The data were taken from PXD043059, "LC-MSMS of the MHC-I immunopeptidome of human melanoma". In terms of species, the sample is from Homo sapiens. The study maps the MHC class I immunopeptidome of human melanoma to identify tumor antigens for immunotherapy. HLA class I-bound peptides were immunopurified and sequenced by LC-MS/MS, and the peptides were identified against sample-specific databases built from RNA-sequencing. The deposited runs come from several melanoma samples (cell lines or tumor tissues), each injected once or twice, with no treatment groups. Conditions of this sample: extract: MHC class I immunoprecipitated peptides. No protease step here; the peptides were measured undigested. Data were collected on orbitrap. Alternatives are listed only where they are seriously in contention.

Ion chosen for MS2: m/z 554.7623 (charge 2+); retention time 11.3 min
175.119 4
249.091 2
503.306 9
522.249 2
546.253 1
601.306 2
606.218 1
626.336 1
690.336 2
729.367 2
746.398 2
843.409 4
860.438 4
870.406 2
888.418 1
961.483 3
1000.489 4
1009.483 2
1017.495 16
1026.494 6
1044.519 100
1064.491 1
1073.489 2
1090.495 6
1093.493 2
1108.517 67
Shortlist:
1. M[Oxidation]TNGADTARR 0.90
Precursor mass error: +0.8 ppm | Cleavages seen: 5 of 9 | Precursor neutral mass: 1107.510 Da | Order not shown by the fragments: G4-D6, T7-R9
Peaks accounted for: 175.119 is y1, 249.091 is b2, 503.306 is y4, 546.253 is precursor-17^2, 601.306 is y5-17, 606.218 is b6, 729.367 is y7-17, 746.398 is y7, 843.409 is y8-17, 860.438 is y8, 870.406 is b9-64, 961.483 is y9, 1108.517 is precursor